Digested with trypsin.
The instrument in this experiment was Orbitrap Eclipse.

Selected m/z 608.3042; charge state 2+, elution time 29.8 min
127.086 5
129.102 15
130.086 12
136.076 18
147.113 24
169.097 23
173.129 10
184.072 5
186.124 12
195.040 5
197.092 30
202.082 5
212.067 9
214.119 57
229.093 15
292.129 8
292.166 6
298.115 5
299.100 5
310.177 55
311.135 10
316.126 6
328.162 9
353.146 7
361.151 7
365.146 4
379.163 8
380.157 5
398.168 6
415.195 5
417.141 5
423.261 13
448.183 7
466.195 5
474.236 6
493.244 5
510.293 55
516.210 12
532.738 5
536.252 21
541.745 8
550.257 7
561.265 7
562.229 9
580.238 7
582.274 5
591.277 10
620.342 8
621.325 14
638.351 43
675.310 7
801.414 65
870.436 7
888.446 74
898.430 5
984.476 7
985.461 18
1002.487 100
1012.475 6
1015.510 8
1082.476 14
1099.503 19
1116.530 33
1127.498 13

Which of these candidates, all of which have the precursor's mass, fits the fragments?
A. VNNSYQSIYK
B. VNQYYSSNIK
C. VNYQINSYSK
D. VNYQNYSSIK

It's A: VNNSYQSIYK.

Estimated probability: 0.99
Assignments: 129.102: y(1)-H2O; 130.086: y(1)-NH3; 136.076: Y immonium; 147.113: y(1); 184.072: internal NS-H2O; 186.124: a(2); 197.092: b(2)-NH3; 202.082: internal NS; 214.119: b(2); 229.093: internal NN; 292.129: internal YQ; 292.166: y(2)-H2O; 298.115: internal NNS-H2O; 310.177: y(2); 311.135: b(3)-NH3; 316.126: internal NNS; 328.162: b(3); 361.151: internal SYQ-H2O; 365.146: internal NSY; 379.163: internal SYQ; 398.168: b(4)-NH3; 415.195: b(4); 423.261: y(3); 466.195: internal SYQS; 510.293: y(4); 550.257: y(9)-NH3(2+); 620.342: y(5)-H2O; 621.325: y(5)-NH3; 638.351: y(5); 801.414: y(6); 870.436: y(7)-H2O; 888.446: y(7); 984.476: y(8)-H2O; 985.461: y(8)-NH3; 1002.487: y(8); 1099.503: y(9)-NH3; 1116.530: y(9)